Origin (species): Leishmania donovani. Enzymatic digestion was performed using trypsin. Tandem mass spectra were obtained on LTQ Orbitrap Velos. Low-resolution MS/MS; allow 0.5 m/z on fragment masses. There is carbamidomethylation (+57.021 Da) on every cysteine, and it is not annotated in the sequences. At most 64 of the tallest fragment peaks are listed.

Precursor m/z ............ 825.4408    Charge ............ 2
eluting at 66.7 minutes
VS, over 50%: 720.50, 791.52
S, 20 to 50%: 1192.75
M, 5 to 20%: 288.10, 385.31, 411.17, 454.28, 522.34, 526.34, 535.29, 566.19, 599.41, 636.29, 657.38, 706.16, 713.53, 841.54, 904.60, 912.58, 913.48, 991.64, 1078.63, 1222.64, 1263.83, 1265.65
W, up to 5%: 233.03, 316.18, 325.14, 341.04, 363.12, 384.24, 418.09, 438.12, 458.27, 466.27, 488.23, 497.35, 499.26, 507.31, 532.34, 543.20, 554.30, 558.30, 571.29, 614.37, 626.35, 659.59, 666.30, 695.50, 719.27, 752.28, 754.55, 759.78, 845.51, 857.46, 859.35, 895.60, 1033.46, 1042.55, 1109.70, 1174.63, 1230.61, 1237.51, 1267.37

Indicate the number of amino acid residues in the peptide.
Residues: 16.

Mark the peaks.
y3+ +PIR = 385.31, y4+ +H = 522.34, y6+ +PT = 720.50, y7+ +A = 791.52, y8+ +L = 904.60, y9+ +S = 991.64, y10+ +S = 1078.63, y11+ +N = 1192.75, y12+ +A = 1263.83, b3+ +ATD = 288.10, b5+ +VA = 458.27, b13+ = 1265.65, y11-H2O+ = 1174.63, b6-H2O+ = 554.30, b9-H2O+ = 841.54, b10-H2O+ = 912.58, b10-NH3+ = 913.48

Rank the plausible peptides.
ATDVANSSLAPTHPIR 99%

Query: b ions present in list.
b3, b5 and b13.